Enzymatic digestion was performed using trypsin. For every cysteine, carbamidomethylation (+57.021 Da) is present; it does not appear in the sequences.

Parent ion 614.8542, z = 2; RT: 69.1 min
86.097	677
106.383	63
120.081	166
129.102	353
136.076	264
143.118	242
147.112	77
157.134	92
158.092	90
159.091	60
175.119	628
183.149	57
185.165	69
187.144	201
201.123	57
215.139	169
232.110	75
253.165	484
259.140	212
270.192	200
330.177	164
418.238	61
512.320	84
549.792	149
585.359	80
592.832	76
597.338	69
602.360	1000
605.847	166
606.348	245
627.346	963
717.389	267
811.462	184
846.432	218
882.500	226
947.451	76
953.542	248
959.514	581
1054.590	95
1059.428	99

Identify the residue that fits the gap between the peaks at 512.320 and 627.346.
Spacing 115.026 -> aspartate (D), residue mass 115.027.

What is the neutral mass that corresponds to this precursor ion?
The neutral mass is 1227.694 Da, from (m/z − 1.00728) × 2.

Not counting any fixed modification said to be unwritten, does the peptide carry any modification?
None to report.

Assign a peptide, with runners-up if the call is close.
LRLEDALAATR
Certainty: very strong
Next best: nothing close

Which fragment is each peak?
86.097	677 Imm-L/I
106.383	63 ?
120.081	166 ?
129.102	353 ?
136.076	264 ?
143.118	242 ?
147.112	77 ?
157.134	92 ?
158.092	90 y1-NH3
159.091	60 ?
175.119	628 y1
183.149	57 ?
185.165	69 ?
187.144	201 ?
201.123	57 ?
215.139	169 ?
232.110	75 ?
253.165	484 b2-NH3
259.140	212 y2-NH3
270.192	200 b2
330.177	164 y3-NH3
418.238	61 y4
512.320	84 b4
549.792	149 y10-NH3++
585.359	80 ?
592.832	76 ?
597.338	69 ?
602.360	1000 y6
605.847	166 precursor-H2O++
606.348	245 precursor-NH3++
627.346	963 b5
717.389	267 y7
811.462	184 b7
846.432	218 y8
882.500	226 b8
947.451	76 ?
953.542	248 b9
959.514	581 y9
1054.590	95 b10
1059.428	99 ?